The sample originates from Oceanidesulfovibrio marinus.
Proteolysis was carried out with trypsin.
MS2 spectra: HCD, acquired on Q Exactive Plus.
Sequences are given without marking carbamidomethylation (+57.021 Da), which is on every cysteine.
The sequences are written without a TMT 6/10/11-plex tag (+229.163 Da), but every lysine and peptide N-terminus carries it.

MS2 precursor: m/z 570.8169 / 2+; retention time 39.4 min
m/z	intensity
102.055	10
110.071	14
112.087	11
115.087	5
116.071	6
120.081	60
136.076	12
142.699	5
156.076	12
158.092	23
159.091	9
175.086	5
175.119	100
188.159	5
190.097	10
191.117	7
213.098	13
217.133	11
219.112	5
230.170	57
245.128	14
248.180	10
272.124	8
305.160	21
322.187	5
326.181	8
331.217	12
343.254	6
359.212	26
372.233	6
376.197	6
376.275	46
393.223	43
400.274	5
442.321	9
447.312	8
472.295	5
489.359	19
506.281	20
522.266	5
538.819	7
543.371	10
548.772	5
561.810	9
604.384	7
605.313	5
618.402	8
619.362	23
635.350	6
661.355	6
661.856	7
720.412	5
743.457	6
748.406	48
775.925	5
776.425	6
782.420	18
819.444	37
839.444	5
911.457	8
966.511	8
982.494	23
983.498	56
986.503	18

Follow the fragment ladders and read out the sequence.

Precursor neutral mass is 1139.619 Da (m/z 570.8169, charge state 2+).

y ions, from the C-terminus, starting at water plus a proton (19.018):
y1 175.119: +156.101 = R
y2 322.187: +147.068 = F
y3 393.223: +71.036 = A
y4 522.266: +129.043 = E
y5 635.350: +113.084 = L/I
y6 782.420: +147.070 = F
Difference between MH+ and the last y ion: 358.21 = E with the terminal +229.16

b series, read from the N-terminus, starting from a proton (1.007):
b1 359.212: +358.205 = E with the terminal +229.16
b2 506.281: +147.069 = F
b3 619.362: +113.081 = L/I
b4 748.406: +129.044 = E
b5 819.444: +71.038 = A
b6 966.511: +147.067 = F
Gap between the last b ion and the whole peptide (MH+, less water): 156.10 = R

EFIEAFR, calculated mass 1139.618 Da, is the peptide that was matched. Caveat: nothing in these steps tells L from I.

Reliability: confident, 99%
Fragment assignments: [(102.06, "imm. E"), (112.09, "imm. R-17"), (120.08, "imm. F"), (158.09, "y1-17"), (175.12, "y1"), (191.12, "internal AF-28"), (219.11, "internal AF"), (230.17, "whole tag"), (305.16, "y2-17"), (322.19, "y2"), (331.22, "a1"), (359.21, "b1"), (376.20, "y3-17"), (393.22, "y3"), (506.28, "b2"), (522.27, "y4"), (561.81, "precursor-18^2"), (619.36, "b3"), (635.35, "y5"), (720.41, "a4"), (748.41, "b4"), (782.42, "y6"), (819.44, "b5"), (966.51, "b6")]